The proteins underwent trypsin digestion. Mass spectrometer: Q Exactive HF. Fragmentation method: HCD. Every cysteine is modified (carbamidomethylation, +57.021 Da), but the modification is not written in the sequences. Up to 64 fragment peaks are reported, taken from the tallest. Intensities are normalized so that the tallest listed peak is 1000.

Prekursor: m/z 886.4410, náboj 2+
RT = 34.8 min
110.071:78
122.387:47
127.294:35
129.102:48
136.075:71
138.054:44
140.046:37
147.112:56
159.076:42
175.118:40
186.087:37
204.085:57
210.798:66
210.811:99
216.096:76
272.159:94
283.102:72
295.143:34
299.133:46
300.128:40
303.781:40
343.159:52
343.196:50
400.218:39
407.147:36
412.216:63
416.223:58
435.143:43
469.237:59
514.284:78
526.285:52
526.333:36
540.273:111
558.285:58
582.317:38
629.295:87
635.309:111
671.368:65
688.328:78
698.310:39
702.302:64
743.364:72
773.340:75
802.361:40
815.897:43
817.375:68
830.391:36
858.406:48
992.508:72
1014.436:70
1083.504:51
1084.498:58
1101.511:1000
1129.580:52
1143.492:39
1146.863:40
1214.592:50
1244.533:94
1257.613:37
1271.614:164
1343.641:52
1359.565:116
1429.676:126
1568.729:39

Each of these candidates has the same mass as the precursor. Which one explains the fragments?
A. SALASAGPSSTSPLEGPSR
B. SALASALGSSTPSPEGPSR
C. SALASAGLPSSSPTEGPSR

C, peptide SALASAGLPSSSPTEGPSR. How many b and y ions does each candidate match? 9 for A, 9 for B and 13 for C.

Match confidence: 99%
Identified fragments: 175.118 y(1), 416.223 y(4), 743.364 y(7), 830.391 y(8), 1101.511 y(11), 1214.592 y(12), 1271.614 y(13), 1429.676 y(15), 159.076 b(2), 272.159 b(3), 343.196 b(4), 558.285 b(7), 671.368 b(8), 1083.504 y(11)-H2O, 412.216 b(5)-H2O, 540.273 b(7)-H2O, 216.096 int. SAG, 1084.498 y(11)-H2O isotope